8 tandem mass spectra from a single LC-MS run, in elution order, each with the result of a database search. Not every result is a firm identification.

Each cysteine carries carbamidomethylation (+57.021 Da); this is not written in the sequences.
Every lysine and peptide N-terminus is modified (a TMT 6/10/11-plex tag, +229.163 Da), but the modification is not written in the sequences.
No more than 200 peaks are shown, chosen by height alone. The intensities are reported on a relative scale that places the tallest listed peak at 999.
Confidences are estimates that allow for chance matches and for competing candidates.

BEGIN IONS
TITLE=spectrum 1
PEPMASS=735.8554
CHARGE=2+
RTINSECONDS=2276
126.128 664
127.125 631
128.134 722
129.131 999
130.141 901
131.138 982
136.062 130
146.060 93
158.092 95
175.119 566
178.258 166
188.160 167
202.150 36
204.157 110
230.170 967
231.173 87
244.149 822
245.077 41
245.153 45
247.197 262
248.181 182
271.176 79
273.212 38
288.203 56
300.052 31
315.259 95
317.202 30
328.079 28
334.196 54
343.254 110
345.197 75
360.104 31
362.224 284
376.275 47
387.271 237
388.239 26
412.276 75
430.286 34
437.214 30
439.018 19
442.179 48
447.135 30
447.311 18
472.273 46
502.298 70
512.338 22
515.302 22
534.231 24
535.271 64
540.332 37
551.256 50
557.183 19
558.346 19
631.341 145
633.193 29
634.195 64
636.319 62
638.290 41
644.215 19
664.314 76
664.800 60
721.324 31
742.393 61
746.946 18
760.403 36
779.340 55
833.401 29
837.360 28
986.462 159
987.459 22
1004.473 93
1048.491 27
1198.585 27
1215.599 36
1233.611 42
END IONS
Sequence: LSQS[Phospho]DEDVIR
Certainty: 0.80
Next best: LS[Phospho]QSDEDVIR (prob. 0.15)
Localization is not certain.
Annotation (top candidate): 126.128 reporter, 127.125 reporter, 128.134 reporter, 129.131 reporter, 130.141 reporter, 131.138 reporter, 158.092 y1-NH3, 175.119 y1, 230.170 intact tag, 231.173 intact tag isotope, 271.176 y2-NH3, 288.203 y2, 315.259 a1, 343.254 b1, 360.104 DED internal, 387.271 y3, 412.276 b2-H2O, 430.286 b2, 502.298 y4, 540.332 b3-H2O, 558.346 b3, 631.341 y5, 742.393 b5-H3PO4, 986.462 b7-H3PO4, 987.459 b7-H3PO4 isotope

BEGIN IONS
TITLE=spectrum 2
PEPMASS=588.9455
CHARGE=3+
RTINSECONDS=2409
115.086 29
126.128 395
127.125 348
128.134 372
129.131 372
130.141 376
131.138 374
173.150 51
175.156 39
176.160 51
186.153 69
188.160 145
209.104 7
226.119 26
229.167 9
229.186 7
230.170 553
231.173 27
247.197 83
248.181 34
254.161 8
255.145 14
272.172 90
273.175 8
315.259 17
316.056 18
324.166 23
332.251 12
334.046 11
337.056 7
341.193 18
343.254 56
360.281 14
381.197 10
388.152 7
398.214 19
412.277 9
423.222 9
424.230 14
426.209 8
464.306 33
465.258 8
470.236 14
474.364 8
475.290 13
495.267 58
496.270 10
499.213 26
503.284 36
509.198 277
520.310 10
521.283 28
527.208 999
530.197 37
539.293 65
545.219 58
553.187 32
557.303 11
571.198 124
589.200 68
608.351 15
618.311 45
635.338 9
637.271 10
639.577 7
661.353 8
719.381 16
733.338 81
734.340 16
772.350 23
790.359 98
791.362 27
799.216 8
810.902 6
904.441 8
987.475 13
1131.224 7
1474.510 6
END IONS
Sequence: LCDDGPQLPTS[Phospho]PR
Certainty: 0.90
Next best: LCDDGPQLPT[Phospho]SPR (prob. 0.05)
Localization is not certain.
Error: +1.7 ppm
Annotation (top candidate): 126.128 reporter, 127.125 reporter, 128.134 reporter, 129.131 reporter, 130.141 reporter, 131.138 reporter, 230.170 intact tag, 231.173 intact tag isotope, 254.161 y2-H2O, 255.145 y2-NH3, 272.172 y2, 273.175 y2 isotope, 315.259 a1, 341.193 y3-H3PO4, 343.254 b1, 475.290 a2, 503.284 b2, 539.293 y5-H3PO4, 618.311 b3, 637.271 y5, 733.338 b4, 734.340 b4 isotope, 772.350 b5-H2O, 790.359 b5, 791.362 b5 isotope

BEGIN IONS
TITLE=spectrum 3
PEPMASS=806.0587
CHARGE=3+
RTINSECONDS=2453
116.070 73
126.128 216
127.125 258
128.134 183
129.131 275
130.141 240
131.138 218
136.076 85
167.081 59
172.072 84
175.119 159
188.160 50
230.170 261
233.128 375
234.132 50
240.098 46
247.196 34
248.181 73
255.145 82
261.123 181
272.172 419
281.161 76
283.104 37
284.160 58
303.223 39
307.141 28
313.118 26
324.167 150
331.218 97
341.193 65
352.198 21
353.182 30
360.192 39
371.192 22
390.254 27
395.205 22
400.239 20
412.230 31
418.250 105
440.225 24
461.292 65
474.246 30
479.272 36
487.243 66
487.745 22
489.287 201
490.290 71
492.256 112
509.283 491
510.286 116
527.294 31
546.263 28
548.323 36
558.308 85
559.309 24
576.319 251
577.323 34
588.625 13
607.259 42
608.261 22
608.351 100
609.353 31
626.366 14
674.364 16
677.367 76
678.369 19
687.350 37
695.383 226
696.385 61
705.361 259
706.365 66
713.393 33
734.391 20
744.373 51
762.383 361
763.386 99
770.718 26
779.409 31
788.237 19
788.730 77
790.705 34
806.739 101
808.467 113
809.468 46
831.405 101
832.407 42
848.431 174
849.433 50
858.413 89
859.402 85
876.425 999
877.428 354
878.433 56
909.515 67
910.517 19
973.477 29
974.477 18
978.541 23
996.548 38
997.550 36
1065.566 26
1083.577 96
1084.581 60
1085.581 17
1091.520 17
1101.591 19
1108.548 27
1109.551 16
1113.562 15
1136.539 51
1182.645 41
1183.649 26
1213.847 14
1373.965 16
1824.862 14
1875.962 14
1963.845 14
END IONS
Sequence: TSASEGNPYVSSTLSVPAS[Phospho]PR
Certainty: 0.99
Error: +0.9 ppm
Annotation: 126.128 reporter, 127.125 reporter, 128.134 reporter, 129.131 reporter, 130.141 reporter, 131.138 reporter, 136.076 immonium Y, 172.072 GN internal, 175.119 y1, 230.170 intact tag, 233.128 PY-CO internal, 234.132 PY-CO internal isotope, 255.145 y2-NH3, 261.123 PY internal, 272.172 y2, 284.160 SVP internal, 303.223 a1, 331.218 b1, 341.193 y3-H3PO4, 360.192 PYV internal, 390.254 a2, 400.239 b2-H2O, 412.230 y4-H3PO4, 418.250 b2, 461.292 a3, 489.287 b3, 490.290 b3 isotope, 509.283 y5-H3PO4, 510.286 y5-H3PO4 isotope, 548.323 a4, 558.308 b4-H2O, 559.309 b4-H2O isotope, 576.319 b4, 577.323 b4 isotope, 607.259 y5, 608.261 y5 isotope, 608.351 y6-H3PO4, 609.353 y6-H3PO4 isotope, 677.367 a5, 678.369 a5 isotope, 687.350 b5-H2O, 695.383 y7-H3PO4, 696.385 y7-H3PO4 isotope, 705.361 b5, 706.365 b5 isotope, 734.391 a6, 744.373 b6-H2O, 762.383 b6, 763.386 b6 isotope, 808.467 y8-H3PO4, 809.468 y8-H3PO4 isotope, 848.431 a7, 849.433 a7 isotope, 858.413 b7-H2O, 859.402 b7-NH3, 876.425 b7, 877.428 b7 isotope, 878.433 b7 2nd isotope, 909.515 y9-H3PO4, 910.517 y9-H3PO4 isotope, 973.477 b8, 974.477 b8 isotope, 996.548 y10-H3PO4, 997.550 y10-H3PO4 isotope, 1083.577 y11-H3PO4, 1084.581 y11-H3PO4 isotope, 1085.581 y11-H3PO4 2nd isotope, 1108.548 a9, 1109.551 a9 isotope, 1136.539 b9, 1182.645 y12-H3PO4, 1183.649 y12-H3PO4 isotope

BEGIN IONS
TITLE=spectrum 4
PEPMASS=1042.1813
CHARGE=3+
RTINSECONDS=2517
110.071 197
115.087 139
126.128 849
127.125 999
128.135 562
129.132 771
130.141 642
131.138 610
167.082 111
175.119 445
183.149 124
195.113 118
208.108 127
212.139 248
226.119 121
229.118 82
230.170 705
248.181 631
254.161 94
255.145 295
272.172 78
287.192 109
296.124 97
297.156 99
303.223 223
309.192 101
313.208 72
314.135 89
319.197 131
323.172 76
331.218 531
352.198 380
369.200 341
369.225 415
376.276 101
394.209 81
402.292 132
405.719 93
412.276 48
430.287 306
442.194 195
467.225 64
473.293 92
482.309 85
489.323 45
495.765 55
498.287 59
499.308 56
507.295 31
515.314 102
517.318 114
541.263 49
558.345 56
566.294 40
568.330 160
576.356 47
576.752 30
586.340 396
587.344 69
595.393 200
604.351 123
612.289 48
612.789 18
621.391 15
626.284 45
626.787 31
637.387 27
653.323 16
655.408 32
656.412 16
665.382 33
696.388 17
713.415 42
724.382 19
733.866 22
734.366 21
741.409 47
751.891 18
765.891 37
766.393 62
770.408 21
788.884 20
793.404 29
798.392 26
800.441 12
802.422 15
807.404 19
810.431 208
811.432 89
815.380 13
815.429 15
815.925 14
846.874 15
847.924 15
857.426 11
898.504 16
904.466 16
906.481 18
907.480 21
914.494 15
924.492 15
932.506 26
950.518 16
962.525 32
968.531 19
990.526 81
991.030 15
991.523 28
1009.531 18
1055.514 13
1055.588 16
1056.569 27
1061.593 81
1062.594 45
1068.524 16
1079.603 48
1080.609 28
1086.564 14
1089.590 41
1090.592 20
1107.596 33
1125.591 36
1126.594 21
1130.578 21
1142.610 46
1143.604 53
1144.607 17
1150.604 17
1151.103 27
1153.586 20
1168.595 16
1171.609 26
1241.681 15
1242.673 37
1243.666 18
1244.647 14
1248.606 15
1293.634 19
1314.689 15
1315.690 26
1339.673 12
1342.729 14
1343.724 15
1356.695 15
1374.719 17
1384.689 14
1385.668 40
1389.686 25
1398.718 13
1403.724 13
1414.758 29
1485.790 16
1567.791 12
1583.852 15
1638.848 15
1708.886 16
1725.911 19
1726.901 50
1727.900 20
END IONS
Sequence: TVSSPPT[Phospho]S[Phospho]PRPGSAATVSASTSNIIPPR
Certainty: 0.25
Next best: TVSSPPTS[Phospho]PRPGS[Phospho]AATVSASTSNIIPPR (prob. 0.15); TVSSPPT[Phospho]SPRPGS[Phospho]AATVSASTSNIIPPR (prob. 0.15); TVSS[Phospho]PPTS[Phospho]PRPGSAATVSASTSNIIPPR (prob. 0.10)
Localization is not certain.
Annotation (top candidate): 126.128 reporter, 127.125 reporter, 128.135 reporter, 129.132 reporter, 130.141 reporter, 131.138 reporter, 175.119 y1, 230.170 intact tag, 254.161 y2-H2O, 255.145 y2-NH3, 272.172 y2, 303.223 a1, 331.218 b1, 352.198 y3-NH3, 369.225 y3, 402.292 a2, 412.276 b2-H2O, 430.287 b2, 482.309 y4, 489.323 a3, 499.308 b3-H2O, 517.318 b3, 576.356 a4, 586.340 b4-H2O, 587.344 b4-H2O isotope, 595.393 y5, 604.351 b4, 807.404 b14-H3PO4^2, 932.506 y19-H2O^2, 1009.531 prec-H3PO4^3, 1055.588 y10, 1125.591 y11-NH3, 1126.594 y11-NH3 isotope, 1142.610 y11, 1143.604 y11 isotope, 1144.607 y11 2nd isotope, 1241.681 y12, 1342.729 y13, 1343.724 y13 isotope, 1708.886 y18-NH3, 1725.911 y18

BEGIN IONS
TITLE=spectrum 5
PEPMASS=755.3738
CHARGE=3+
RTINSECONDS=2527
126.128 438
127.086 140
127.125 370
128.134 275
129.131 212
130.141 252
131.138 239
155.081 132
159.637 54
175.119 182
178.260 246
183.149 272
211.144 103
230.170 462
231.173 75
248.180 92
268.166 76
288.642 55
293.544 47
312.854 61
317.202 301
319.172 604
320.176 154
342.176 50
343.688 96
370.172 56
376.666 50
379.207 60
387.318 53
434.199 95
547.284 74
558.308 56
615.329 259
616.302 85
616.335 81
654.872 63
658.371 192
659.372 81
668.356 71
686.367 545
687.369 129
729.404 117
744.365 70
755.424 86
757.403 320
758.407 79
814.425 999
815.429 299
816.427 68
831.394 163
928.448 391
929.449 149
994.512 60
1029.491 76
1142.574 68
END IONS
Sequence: SPSGGAAGPLLTPSQS[Phospho]LDGSR
Certainty: 0.90
Next best: SPSGGAAGPLLTPS[Phospho]QSLDGSR (prob. 0.05)
Localization is not certain.
Error: -2.3 ppm
Annotation (top candidate): 126.128 reporter, 127.086 GP-CO internal, 127.125 reporter, 128.134 reporter, 129.131 reporter, 130.141 reporter, 131.138 reporter, 155.081 GP internal, 175.119 y1, 183.149 PL-CO internal, 211.144 PL internal, 230.170 intact tag, 231.173 intact tag isotope, 268.166 GPL internal, 317.202 b1, 319.172 y3, 320.176 y3 isotope, 370.172 PSGGA internal, 434.199 y4, 547.284 y5, 558.308 b4, 615.329 b5, 616.302 y6-H3PO4, 616.335 b5 isotope, 658.371 a6, 659.372 a6 isotope, 668.356 b6-H2O, 686.367 b6, 687.369 b6 isotope, 729.404 a7, 744.365 y7-H3PO4, 757.403 b7, 758.407 b7 isotope, 814.425 b8, 815.429 b8 isotope, 816.427 b8 2nd isotope, 831.394 y8-H3PO4, 928.448 y9-H3PO4, 929.449 y9-H3PO4 isotope, 1029.491 y10-H3PO4, 1142.574 y11-H3PO4

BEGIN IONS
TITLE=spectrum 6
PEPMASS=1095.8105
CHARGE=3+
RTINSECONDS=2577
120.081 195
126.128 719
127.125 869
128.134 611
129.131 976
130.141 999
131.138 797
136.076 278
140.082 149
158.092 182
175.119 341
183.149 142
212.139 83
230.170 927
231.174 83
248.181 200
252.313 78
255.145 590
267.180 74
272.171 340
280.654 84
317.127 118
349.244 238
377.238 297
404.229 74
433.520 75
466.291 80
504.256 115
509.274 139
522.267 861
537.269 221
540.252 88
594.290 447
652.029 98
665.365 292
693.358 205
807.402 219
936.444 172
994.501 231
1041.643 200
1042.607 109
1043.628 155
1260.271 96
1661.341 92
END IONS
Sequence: FCGVNETENEDNTNRDS[Phospho]PIFDYSPR
Certainty: 0.70
Next best: FCGVNET[Phospho]ENEDNTNRDSPIFDYSPR (prob. 0.10); FCGVNETENEDNT[Phospho]NRDSPIFDYSPR (prob. 0.10)
Localization is not certain.
Annotation (top candidate): 120.081 immonium F, 126.128 reporter, 127.125 reporter, 128.134 reporter, 129.131 reporter, 130.141 reporter, 131.138 reporter, 136.076 immonium Y, 158.092 y1-NH3, 175.119 y1, 230.170 intact tag, 231.174 intact tag isotope, 255.145 y2-NH3, 272.171 y2, 317.127 CGV internal, 349.244 a1, 377.238 b1, 504.256 y4-H2O, 509.274 a2, 522.267 y4, 537.269 b2, 594.290 b3, 665.365 a4, 693.358 b4, 807.402 b5, 936.444 b6, 994.501 y8

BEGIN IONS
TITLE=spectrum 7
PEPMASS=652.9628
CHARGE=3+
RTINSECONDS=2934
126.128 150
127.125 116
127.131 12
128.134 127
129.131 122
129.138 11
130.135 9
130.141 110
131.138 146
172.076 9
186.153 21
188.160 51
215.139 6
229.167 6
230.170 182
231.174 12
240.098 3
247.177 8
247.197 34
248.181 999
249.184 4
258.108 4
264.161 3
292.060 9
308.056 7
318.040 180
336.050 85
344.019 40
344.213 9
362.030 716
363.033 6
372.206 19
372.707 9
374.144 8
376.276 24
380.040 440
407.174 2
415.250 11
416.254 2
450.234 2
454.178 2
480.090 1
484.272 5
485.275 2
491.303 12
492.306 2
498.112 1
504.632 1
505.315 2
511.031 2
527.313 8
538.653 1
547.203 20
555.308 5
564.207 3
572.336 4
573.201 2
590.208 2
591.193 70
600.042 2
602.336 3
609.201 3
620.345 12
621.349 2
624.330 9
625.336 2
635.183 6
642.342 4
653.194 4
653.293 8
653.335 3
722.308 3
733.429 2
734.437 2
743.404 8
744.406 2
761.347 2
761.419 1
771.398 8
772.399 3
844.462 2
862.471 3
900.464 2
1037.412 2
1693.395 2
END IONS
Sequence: NAS[Phospho]AS[Phospho]FQELEDK
Certainty: 0.90
Error: -1.0 ppm
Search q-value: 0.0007
Annotation: 126.128 reporter, 127.125 reporter, 127.131 reporter, 128.134 reporter, 129.131 reporter, 129.138 reporter, 130.135 reporter, 130.141 reporter, 131.138 reporter, 230.170 intact tag, 231.174 intact tag isotope, 344.213 b1, 376.276 y1, 415.250 b2, 416.254 b2 isotope, 484.272 b3-H3PO4, 485.275 b3-H3PO4 isotope, 491.303 y2, 492.306 y2 isotope, 555.308 b4-H3PO4, 602.336 y3-H2O, 620.345 y3, 621.349 y3 isotope, 722.308 b5-H3PO4, 733.429 y4, 734.437 y4 isotope, 844.462 y5-H2O, 862.471 y5

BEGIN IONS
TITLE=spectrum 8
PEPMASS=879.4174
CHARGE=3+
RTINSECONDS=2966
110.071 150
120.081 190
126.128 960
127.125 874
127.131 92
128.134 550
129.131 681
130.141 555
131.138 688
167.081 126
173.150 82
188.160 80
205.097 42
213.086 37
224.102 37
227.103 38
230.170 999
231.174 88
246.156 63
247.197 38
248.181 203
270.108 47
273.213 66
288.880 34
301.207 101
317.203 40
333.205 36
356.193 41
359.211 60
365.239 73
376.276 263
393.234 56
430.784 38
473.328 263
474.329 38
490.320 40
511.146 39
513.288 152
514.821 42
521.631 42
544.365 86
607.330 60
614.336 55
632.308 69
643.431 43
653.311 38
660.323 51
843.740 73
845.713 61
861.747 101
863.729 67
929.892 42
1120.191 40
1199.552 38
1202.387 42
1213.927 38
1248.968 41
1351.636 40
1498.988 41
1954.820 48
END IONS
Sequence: APDM[Oxidation]SS[Phospho]SEEFPSFGAQVAPK
Certainty: 0.25
Next best: APDM[Oxidation]S[Phospho]SSEEFPSFGAQVAPK (prob. 0.25); APDM[Oxidation]SSS[Phospho]EEFPSFGAQVAPK (prob. 0.20); APDM[Oxidation]SSSEEFPS[Phospho]FGAQVAPK (prob. 0.15)
Localization is not certain.
Annotation (top candidate): 120.081 immonium F, 126.128 reporter, 127.125 reporter, 127.131 reporter, 128.134 reporter, 129.131 reporter, 130.141 reporter, 131.138 reporter, 230.170 intact tag, 231.174 intact tag isotope, 273.213 a1, 301.207 b1, 356.193 GAQV internal, 376.276 y1, 473.328 y2, 474.329 y2 isotope, 513.288 b3, 544.365 y3, 643.431 y4, 660.323 b4

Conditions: Species of origin: Homo sapiens. The study asks how the orphan receptor GPR146 shapes protein abundance and phosphorylation signalling in human SGBS preadipocytes. Control and GPR146 knockdown cells (three replicates each) were multiplexed with TMT6plex and analysed as total proteome input and as TiO2-enriched phosphopeptides, each fractionated by high-pH reversed phase. Recorded for this sample: strain: SGBS; material: preadipocyte cells; extract: TiO2-enriched phosphopeptides; multiplexed conditions: control and GPR146 knockdown, 3 replicates each. The proteins were cleaved with trypsin. Fragment spectra were generated by HCD and measured on Orbitrap Fusion Lumos.